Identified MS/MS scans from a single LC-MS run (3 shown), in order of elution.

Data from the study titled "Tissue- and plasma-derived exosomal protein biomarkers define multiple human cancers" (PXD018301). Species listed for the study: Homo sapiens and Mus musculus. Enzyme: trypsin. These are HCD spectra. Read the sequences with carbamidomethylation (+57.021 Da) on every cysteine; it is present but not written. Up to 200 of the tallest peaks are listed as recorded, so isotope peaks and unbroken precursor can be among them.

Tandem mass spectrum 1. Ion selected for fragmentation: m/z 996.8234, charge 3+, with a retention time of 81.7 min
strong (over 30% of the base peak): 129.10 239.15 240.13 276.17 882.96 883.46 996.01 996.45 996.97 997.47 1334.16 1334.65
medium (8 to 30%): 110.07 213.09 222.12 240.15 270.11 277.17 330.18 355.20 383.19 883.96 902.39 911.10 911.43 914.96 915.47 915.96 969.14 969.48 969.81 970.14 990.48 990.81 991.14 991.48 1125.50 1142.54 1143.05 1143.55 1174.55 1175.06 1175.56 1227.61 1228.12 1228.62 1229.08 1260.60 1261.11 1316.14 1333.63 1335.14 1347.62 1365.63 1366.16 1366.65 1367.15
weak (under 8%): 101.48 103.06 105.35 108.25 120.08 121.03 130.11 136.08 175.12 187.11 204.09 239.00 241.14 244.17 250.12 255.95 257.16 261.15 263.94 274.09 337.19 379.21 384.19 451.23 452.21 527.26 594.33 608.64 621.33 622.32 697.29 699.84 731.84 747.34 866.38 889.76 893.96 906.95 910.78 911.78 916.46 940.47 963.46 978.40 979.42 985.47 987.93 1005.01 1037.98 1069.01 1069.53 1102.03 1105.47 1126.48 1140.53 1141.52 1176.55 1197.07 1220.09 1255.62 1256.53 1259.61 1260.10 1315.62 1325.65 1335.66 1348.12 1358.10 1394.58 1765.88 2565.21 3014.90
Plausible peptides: {"QKPDGIFQEDGPVIHQEM[+15.9949]IGGFRDTR isolated at M+2": 0.90}
PTMs: oxidation on M18
Protein's organism: Bos taurus
Peak assignments:
* 175.12 = y(1)
* 276.17 = y(2)
* 1325.65 = y(11)
* 731.84 = y(12)^2
* 914.96 = y(16)^2
* 1174.55 = y(20)^2
* 1259.61 = y(22)^2
* 1365.63 = y(24)^2
* 257.16 = b(2)
* 882.96 = y(16)-64^2
* 963.46 = y(17)-18^2
* 1227.61 = y(22)-64^2
* 239.15 = b(2)-18
* 240.13 = b(2)-17
* 120.08 = b(2)-18^2
* 337.19 = b(3)-17
* 451.23 = b(4)-18
* 452.21 = b(4)-17
* 621.33 = b(6)-18
* 622.32 = b(6)-17
* 1140.53 = b(10)-18
* 1141.52 = b(10)-17
* 1347.62 = b(24)-17^2
* 990.48 = prec-17^3
* 270.11 = PDG internal
* 379.21 = IHQ internal
* 383.19 = PDGI internal
* 110.07 = imm H
* 240.15 = b(2)-18 isotope
* 241.14 = b(2)-17 isotope
* 277.17 = y(2) isotope
* 883.46 = y(16)-64^2 isotope
* 883.96 = y(16)-64^2 2nd isotope
* 915.47 = y(16)^2 isotope
* 915.96 = y(16)^2 2nd isotope
* 916.46 = y(16)^2 3rd isotope
* 990.81 = prec-17^3 isotope
* 1175.06 = y(20)^2 isotope
* 1175.56 = y(20)^2 2nd isotope
* 1228.12 = y(22)-64^2 isotope
* 1228.62 = y(22)-64^2 2nd isotope
* 1260.10 = y(22)^2 isotope
* 1260.60 = y(22)^2 2nd isotope
* 1261.11 = y(22)^2 3rd isotope
* 1348.12 = b(24)-17^2 isotope

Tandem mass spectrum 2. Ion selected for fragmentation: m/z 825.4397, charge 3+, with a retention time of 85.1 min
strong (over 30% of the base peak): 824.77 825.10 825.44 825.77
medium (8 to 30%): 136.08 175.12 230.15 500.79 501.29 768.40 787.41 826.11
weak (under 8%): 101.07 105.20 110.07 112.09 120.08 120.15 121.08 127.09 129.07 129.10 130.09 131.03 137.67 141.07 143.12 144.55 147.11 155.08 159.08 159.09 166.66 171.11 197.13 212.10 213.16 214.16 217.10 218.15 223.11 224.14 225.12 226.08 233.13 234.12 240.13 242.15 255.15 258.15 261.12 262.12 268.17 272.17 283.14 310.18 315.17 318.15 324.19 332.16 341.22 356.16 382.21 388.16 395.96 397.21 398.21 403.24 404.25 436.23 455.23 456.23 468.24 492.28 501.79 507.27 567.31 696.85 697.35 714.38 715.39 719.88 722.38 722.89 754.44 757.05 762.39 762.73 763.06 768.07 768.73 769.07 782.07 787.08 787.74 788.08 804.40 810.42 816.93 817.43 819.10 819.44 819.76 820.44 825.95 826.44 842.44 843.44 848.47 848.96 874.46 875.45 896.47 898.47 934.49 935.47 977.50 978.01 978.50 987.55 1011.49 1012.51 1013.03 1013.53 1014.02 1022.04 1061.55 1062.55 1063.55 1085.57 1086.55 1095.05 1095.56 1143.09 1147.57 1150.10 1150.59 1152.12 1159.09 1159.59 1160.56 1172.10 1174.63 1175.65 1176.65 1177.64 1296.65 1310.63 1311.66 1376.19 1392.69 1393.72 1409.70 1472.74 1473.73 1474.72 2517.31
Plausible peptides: {"EVTGIITQGARNFGSVQFVASYK isolated at M+2": 0.90}
PTMs: none
Protein's organism: Homo sapiens
Peak assignments:
* 147.11 = y(1)
* 310.18 = y(2)
* 397.21 = y(3)
* 468.24 = y(4)
* 567.31 = y(5)
* 714.38 = y(6)
* 842.44 = y(7)
* 1085.57 = y(10)
* 787.41 = y(14)^2
* 722.89 = b(14)^2
* 129.10 = y(1)-18
* 130.09 = y(1)-17
* 1063.55 = y(20)-17^2
* 819.10 = prec-17^3
* 824.77 = prec^3
* 240.13 = VTG-18 internal
* 258.15 = VTG internal
* 315.17 = SVQ internal
* 101.07 = imm Q
* 112.09 = imm R-17
* 120.08 = imm F
* 136.08 = imm Y
* 121.08 = imm F isotope
* 398.21 = y(3) isotope
* 715.39 = y(6) isotope
* 819.44 = prec-17^3 isotope
* 825.10 = prec^3 isotope
* 825.44 = prec^3 2nd isotope
* 825.77 = prec^3 3rd isotope

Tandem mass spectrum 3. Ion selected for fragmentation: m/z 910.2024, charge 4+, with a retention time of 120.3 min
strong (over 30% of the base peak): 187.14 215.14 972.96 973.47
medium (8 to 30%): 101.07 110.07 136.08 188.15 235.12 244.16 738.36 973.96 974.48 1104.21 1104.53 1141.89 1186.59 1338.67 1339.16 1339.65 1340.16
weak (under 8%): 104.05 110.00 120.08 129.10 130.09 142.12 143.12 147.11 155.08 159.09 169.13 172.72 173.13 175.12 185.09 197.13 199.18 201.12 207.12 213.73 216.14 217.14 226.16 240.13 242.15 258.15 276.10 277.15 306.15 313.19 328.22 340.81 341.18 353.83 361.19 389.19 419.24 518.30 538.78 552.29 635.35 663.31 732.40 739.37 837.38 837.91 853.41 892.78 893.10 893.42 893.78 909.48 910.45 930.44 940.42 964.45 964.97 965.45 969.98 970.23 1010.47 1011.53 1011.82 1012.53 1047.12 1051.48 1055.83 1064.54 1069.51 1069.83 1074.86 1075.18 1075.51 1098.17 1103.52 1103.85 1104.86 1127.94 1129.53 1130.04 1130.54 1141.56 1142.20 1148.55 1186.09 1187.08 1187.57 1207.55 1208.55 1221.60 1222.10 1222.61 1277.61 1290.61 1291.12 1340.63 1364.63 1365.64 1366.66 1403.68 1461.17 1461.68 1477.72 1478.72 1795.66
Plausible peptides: {"TLISGMIDEPHAIVVDPLRGTMYWSDWGNHPK isolated at M+2": 0.90}
PTMs: none
Peak assignments:
* 147.11 = y(1)
* 244.16 = y(2)
* 552.29 = y(5)
* 738.36 = y(6)
* 853.41 = y(7)
* 940.42 = y(8)
* 972.96 = y(16)^2
* 1129.53 = y(19)^2
* 1186.09 = y(20)^2
* 1221.60 = y(21)^2
* 1338.67 = y(23)^2
* 892.78 = y(23)^3
* 1011.82 = y(26)^3
* 1103.52 = y(29)^3
* 215.14 = b(2)
* 328.22 = b(3)
* 129.10 = y(1)-18
* 130.09 = y(1)-17
* 226.16 = y(2)-18
* 964.45 = y(16)-17^2
* 197.13 = b(2)-18
* 187.14 = a(2)
* 173.13 = IS-28 internal
* 201.12 = IS internal
* 207.12 = PH-28 internal
* 235.12 = PH internal
* 240.13 = ISG-18 internal
* 258.15 = ISG internal
* 276.10 = SGM internal
* 306.15 = PHA internal
* 389.19 = ISGM internal
* 419.24 = PHAI internal
* 518.30 = PHAIV internal
* 104.05 = imm M
* 110.07 = imm H
* 136.08 = imm Y
* 159.09 = imm W
* 188.15 = a(2) isotope
* 216.14 = b(2) isotope
* 739.37 = y(6) isotope
* 973.47 = y(16)^2 isotope
* 973.96 = y(16)^2 2nd isotope
* 1103.85 = y(29)^3 isotope
* 1130.04 = y(19)^2 isotope
* 1130.54 = y(19)^2 2nd isotope
* 1186.59 = y(20)^2 isotope
* 1222.10 = y(21)^2 isotope
* 1222.61 = y(21)^2 2nd isotope
* 1339.16 = y(23)^2 isotope
* 1339.65 = y(23)^2 2nd isotope
* 1340.16 = y(23)^2 3rd isotope